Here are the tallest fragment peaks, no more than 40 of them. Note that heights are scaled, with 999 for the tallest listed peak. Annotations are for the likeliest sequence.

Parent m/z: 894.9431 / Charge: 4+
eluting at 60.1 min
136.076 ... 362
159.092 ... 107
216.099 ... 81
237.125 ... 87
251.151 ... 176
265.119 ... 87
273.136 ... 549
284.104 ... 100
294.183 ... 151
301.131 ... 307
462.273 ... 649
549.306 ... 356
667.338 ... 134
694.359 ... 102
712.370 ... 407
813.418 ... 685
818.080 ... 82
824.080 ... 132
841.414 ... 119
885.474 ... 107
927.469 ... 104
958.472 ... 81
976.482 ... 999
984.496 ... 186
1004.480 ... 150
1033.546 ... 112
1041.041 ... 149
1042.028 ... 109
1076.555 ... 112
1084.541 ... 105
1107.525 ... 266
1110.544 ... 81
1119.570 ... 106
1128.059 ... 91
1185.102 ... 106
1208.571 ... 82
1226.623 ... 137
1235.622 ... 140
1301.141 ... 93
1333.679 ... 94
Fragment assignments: y2 +FK 294.18, y4 +PA 462.27, y5 +S 549.31, y6 +Y 712.37, y7 +T 813.42, y8 +Y 976.48, y9 +M 1107.53, y10 +T 1208.57, b2 +NW 301.13, b11 1333.68, b11++ 667.34, b15++ 927.47, b16++ +N 984.50, b17++ +L 1041.04, b17+++ 694.36, b20++ +SSN 1185.10, b21++ +T 1235.62, b21+++ 824.08, b22++ +M 1301.14, y8-H2O 958.47, b2-NH3 284.10, b21-H2O++ 1226.62, a2 273.14, internal NT 216.10, internal YT-CO 237.13, internal IH 251.15, internal YT 265.12, imm. Y 136.08, imm. W 159.09
Top candidate: NWSTTDIHKHLPFIYNLSSNTMYTYSPAFK
Probability: 0.99
Modified residues: none
Calculated monoisotopic mass: 3575.7184 Da
Intensity explained: 86%
Precursor neutral mass: 3575.743 Da

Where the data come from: The sample was prepared from Homo sapiens. The peptides result from digestion with trypsin. MS2 fragmentation method: HCD.